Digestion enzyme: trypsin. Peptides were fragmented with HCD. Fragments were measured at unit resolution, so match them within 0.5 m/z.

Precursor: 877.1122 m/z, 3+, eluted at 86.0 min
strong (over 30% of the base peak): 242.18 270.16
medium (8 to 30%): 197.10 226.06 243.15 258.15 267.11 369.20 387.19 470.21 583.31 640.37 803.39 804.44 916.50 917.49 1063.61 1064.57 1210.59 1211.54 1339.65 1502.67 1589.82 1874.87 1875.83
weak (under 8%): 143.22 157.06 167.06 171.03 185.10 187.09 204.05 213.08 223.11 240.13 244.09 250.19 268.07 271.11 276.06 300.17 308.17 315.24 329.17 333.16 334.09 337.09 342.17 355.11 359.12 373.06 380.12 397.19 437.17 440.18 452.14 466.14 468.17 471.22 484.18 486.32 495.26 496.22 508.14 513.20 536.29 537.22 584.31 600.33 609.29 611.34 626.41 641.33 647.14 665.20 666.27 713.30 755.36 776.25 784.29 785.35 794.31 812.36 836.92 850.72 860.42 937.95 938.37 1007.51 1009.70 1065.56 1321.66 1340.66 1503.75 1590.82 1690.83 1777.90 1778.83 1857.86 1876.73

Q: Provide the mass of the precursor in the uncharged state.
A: (m/z − 1.00728) × 3 = 2628.315 Da.

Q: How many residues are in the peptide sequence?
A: It has 23 residues.

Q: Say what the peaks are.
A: 204.05 y2 +GK | 333.16 y3 +E | 167.06 y3(2+) | 470.21 y4 +H | 583.31 y5 +L | 640.37 y6 +G | 803.39 y7 +Y | 916.50 y8 +L | 1063.61 y9 +F | 1210.59 y10 +F | 1339.65 y11 +E | 1502.67 y12 +Y | 1589.82 y13 +S | 1690.83 y14 +T | 1777.90 y15 +S | 1874.87 y16 +P | 937.95 y16(2+) | 157.06 b1 +[Carbamidomethyl]-V | 270.16 b2 +L | 369.20 b3 +V | 513.20 b5 +SG | 626.41 b6 +L | 755.36 b7 +E | 187.09 y2-NH3 | 315.24 y3-H2O | 785.35 y7-H2O | 1321.66 y11-H2O | 1857.86 y16-NH3 | 495.26 b5-H2O | 242.18 a2 | 471.22 y4+i | 496.22 b5-H2O+i | 584.31 y5+i | 641.33 y6+i | 804.44 y7+i | 917.49 y8+i | 1064.57 y9+i | 1211.54 y10+i | 1340.66 y11+i | 1503.75 y12+i | 1590.82 y13+i | 1778.83 y15+i | 1875.83 y16+i

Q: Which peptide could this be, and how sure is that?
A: [Carbamidomethyl]-VLVSGLEPSTSYEFFLYGLHEGK - highly likely, 85%